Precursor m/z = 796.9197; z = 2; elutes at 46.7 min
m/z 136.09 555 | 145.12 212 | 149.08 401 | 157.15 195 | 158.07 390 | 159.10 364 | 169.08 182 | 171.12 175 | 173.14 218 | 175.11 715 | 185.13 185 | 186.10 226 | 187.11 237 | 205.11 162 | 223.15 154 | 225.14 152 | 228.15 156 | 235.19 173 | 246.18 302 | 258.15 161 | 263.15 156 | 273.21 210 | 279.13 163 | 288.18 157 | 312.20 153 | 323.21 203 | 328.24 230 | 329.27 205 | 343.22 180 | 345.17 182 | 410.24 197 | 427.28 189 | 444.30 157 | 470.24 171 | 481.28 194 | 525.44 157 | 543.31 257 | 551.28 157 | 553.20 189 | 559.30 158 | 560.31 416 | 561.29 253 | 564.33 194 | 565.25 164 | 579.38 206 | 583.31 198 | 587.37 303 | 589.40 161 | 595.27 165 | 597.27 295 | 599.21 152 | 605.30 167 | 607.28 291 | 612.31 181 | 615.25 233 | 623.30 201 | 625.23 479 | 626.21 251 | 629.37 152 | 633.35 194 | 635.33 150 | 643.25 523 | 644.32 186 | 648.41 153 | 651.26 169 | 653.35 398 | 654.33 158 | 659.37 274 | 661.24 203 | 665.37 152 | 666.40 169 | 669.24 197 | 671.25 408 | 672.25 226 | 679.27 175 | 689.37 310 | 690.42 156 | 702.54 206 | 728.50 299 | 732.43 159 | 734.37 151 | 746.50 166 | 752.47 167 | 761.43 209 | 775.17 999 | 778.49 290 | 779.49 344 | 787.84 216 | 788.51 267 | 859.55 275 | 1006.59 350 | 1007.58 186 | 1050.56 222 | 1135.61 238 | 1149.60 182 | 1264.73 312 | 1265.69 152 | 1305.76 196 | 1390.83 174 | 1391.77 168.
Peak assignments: 175.11 -> y1 +R, 288.18 -> y2 +I, 345.17 -> y3 +G, 444.30 -> y4 +V, 543.31 -> y5 +V, 728.50 -> y7 +GQ, 859.55 -> y8 +M, 1006.59 -> y9 +F, 1135.61 -> y10 +E, 1264.73 -> y11 +E, 746.50 -> y13++ +AR, 173.14 -> b2 +TA, 329.27 -> b3 +R, 587.37 -> b5 +EE, 734.37 -> b6 +F, 1050.56 -> b9 +MGQ, 1149.60 -> b10 +V, 1305.76 -> b12 +VG, 157.15 -> y1-H2O, 328.24 -> y3-NH3, 427.28 -> y4-NH3, 525.44 -> y5-H2O, 312.20 -> b3-NH3, 145.12 -> a2, 559.30 -> a5, 653.35 -> b12++ or y6-H2O, 787.84 -> prec-H2O++, 1007.58 -> y9 13C, 1265.69 -> y11 13C
Interpretation: TAREEFMGQVVGIR
Confidence: very high
Modified residues: none | Formula: C68H113N21O21S | Error: +6.8 ppm | Bond coverage: 12 of 13 | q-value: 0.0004 | Source protein: Uncharacterized protein (Tb08.5H5.480, Q57UJ2) | Order not fixed by the main ion series: G8-Q9

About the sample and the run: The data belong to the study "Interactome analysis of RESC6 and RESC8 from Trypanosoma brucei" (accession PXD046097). Sample source (organism): Trypanosoma brucei. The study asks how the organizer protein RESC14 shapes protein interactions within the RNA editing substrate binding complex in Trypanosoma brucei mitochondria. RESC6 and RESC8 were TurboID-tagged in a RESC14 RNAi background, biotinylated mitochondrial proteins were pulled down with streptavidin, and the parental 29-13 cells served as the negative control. Conditions of this sample: strain: procyclic form 29-13; material: mitochondrial extract; extract: streptavidin pulldown of biotinylated proteins; genotype: RESC8-TurboID, RESC14 RNAi. The proteins underwent trypsin digestion. How were the spectra acquired? On Orbitrap Fusion Lumos, using HCD. Expect fragment mass errors of up to 0.5 m/z.